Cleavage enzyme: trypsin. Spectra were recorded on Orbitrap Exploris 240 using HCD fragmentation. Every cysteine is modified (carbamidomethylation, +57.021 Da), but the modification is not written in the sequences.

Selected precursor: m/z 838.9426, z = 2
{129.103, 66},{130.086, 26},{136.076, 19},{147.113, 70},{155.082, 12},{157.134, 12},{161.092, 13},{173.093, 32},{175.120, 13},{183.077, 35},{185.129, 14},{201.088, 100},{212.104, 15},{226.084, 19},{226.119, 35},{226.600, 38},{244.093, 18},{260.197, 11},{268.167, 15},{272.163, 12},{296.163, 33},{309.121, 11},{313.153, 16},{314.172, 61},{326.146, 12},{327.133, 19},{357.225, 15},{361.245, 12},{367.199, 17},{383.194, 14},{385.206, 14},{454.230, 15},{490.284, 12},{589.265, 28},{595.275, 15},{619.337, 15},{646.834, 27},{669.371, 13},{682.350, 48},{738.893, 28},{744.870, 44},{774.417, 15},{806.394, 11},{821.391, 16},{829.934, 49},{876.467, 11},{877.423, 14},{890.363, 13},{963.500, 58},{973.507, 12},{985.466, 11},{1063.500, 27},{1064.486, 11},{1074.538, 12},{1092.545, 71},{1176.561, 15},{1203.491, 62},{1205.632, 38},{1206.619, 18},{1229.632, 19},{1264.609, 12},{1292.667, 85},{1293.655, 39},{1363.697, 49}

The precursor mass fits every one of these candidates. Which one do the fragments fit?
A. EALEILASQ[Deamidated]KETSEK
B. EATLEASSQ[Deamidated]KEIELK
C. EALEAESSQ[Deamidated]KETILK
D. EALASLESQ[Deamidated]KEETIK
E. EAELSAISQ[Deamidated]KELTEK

EALASLESQ[Deamidated]KEETIK, option D.

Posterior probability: 98%
Fragment ions:
- 147.113: y1
- 260.197: y2
- 361.245: y3
- 490.284: y4
- 619.337: y5
- 876.467: y7
- 963.500: y8
- 1092.545: y9
- 1205.632: y10
- 1292.667: y11
- 646.834: y11²⁺
- 1363.697: y12
- 682.350: y12²⁺
- 738.893: y13²⁺
- 774.417: y14²⁺
- 201.088: b2
- 314.172: b3
- 385.206: b4
- 129.103: y1-H2O
- 130.086: y1-NH3
- 1074.538: y9-H2O
- 183.077: b2-H2O
- 296.163: b3-H2O
- 367.199: b4-H2O
- 454.230: b5-H2O
- 173.093: a2
- 829.934: precursor-H2O²⁺
- 157.134: AL-CO internal
- 185.129: AL internal
- 272.163: LAS internal